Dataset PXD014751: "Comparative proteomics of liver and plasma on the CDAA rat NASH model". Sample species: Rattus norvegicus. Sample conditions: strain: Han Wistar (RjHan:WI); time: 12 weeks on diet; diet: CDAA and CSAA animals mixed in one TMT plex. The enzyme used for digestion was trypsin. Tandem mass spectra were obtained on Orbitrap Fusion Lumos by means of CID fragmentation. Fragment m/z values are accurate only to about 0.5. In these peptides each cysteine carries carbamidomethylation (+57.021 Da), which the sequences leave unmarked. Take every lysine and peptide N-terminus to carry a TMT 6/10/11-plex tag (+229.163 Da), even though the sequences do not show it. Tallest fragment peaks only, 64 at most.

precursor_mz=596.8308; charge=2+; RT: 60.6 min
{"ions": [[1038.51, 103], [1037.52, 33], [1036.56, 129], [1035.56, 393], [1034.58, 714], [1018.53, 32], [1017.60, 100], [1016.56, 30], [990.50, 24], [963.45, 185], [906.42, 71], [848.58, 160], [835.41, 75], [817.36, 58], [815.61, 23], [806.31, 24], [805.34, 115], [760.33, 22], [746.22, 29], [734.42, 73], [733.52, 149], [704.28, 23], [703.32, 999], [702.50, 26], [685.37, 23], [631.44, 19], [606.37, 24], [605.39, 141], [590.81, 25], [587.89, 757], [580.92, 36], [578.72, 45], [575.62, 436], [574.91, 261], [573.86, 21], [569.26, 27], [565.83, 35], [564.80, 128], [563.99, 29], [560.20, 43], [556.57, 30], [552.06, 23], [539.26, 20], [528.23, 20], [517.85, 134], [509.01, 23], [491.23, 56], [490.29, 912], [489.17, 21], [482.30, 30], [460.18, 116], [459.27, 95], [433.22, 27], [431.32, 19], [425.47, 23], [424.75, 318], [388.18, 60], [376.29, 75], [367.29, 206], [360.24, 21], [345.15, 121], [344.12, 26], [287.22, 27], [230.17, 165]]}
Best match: GTAEDGGK
Confidence in the match: 0.99
Also possible: n/a
Modifications: only the fixed ones
Formula: C44[13C]8H87N11[15N]2O18
Matched intensity: 43%
Bonds covered: 7 of 7
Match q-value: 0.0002
Taxon: Rattus norvegicus
Precursor neutral mass: 1191.647 Da
Residues the ladder does not order: none
Fragment assignments: 376.29: y1; 433.22: y2; 490.29: y3; 605.39: y4; 805.34: y6; 906.42: y7; 287.22: b1; 388.18: b2; 459.27: b3; 703.32: b5; 760.33: b6; 817.36: b7; 685.37: b5-18; 360.24: a2; 431.32: a3; 587.89: prec-18^2; 491.23: y3 isotope; 606.37: y4 isotope; 704.28: b5 isotope; 806.31: y6 isotope